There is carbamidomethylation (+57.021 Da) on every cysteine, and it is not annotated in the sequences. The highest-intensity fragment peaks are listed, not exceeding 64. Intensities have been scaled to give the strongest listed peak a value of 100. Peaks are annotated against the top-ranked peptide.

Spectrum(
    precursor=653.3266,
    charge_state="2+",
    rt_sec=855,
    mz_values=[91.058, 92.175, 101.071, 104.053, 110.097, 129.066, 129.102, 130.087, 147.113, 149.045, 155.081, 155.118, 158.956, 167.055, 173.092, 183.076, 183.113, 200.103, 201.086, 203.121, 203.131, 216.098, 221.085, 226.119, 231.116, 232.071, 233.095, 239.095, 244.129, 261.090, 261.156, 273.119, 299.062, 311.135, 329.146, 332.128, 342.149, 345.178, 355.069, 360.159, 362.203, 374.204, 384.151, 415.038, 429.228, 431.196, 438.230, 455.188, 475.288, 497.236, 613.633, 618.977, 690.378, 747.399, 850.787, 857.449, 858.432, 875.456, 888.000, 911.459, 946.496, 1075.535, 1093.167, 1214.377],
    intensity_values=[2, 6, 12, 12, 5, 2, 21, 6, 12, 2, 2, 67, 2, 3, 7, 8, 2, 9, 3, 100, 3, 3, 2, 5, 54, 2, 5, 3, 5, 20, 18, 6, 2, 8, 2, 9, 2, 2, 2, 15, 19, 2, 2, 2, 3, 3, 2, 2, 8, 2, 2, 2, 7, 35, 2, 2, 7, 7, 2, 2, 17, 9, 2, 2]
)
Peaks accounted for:
* 147.113 = y1
* 261.156 = y2
* 362.203 = y3
* 475.288 = y4
* 690.378 = y6
* 747.399 = y7
* 374.204 = y7^2
* 875.456 = y8
* 438.230 = y8^2
* 946.496 = y9
* 1075.535 = y10
* 231.116 = b2
* 360.159 = b3
* 431.196 = b4
* 129.102 = y1-18
* 130.087 = y1-17
* 244.129 = y2-17
* 345.178 = y3-17
* 857.449 = y8-18
* 858.432 = y8-17
* 429.228 = y8-18^2
* 342.149 = b3-18
* 203.121 = a2
* 173.092 = internal-EA-28
* 183.076 = internal-EA-18
* 200.103 = internal-AQ
* 201.086 = internal-EA
* 216.098 = internal-SQ
* 233.095 = internal-ME-28
* 261.090 = internal-ME
* 273.119 = internal-QGS
* 311.135 = internal-EAQ-18
* 329.146 = internal-EAQ
* 332.128 = internal-MEA
* 101.071 = Q immonium
* 104.053 = M immonium
ID: VMEAQGSQLTNK
Estimated confidence: secure
PTMs: none
Formula: C53H92N16O20S
Intensity explained: 78%
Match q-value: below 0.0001
From protein: Serine hydroxymethyltransferase (glyA, B6EHX0)
Position in protein: 43-54
Precursor neutral mass: 1304.639 Da
Stretches of unproven order: V1-M2, S7-Q8

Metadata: Species: Aliivibrio salmonicida LFI1238. Conditions of this sample: strain: LFI1238; medium: minimal medium with 1% beta-chitin as sole carbon source; time: mid-exponential phase. The peptides come from proteins digested with trypsin. Which instrument and fragmentation? Q Exactive and HCD.